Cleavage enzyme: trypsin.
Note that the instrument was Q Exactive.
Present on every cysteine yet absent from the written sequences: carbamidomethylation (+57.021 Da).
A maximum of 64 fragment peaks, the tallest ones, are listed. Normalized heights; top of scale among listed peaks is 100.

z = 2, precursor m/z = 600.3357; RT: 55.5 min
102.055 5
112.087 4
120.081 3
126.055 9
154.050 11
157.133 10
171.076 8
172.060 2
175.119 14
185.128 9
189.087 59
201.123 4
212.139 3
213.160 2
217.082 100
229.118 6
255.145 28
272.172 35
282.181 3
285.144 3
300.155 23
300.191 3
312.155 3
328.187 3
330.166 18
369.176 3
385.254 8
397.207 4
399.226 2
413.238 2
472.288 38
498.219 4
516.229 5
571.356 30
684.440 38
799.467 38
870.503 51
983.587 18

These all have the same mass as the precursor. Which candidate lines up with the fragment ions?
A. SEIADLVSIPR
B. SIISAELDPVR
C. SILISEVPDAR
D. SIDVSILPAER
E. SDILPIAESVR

SEIADLVSIPR, labeled A. Totals of matched b and y ions: 12 for A, 2 for B, 2 for C, 2 for D and 1 for E.

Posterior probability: 99%
Peak annotations: 175.119 y_1, 272.172 y_2, 385.254 y_3, 472.288 y_4, 571.356 y_5, 684.440 y_6, 799.467 y_7, 870.503 y_8, 983.587 y_9, 217.082 b_2, 330.166 b_3, 516.229 b_5, 255.145 y_2-NH3, 312.155 b_3-H2O, 498.219 b_5-H2O, 189.087 a_2, 157.133 int(IA-CO), 185.128 int(IA), 201.123 int(SI), 213.160 int(LV), 229.118 int(DL), 282.181 int(LVS-H2O), 300.155 int(IAD), 300.191 int(LVS), 328.187 int(DLV), 399.226 int(ADLV), 413.238 int(IADL), 102.055 imm E, 112.087 imm R-NH3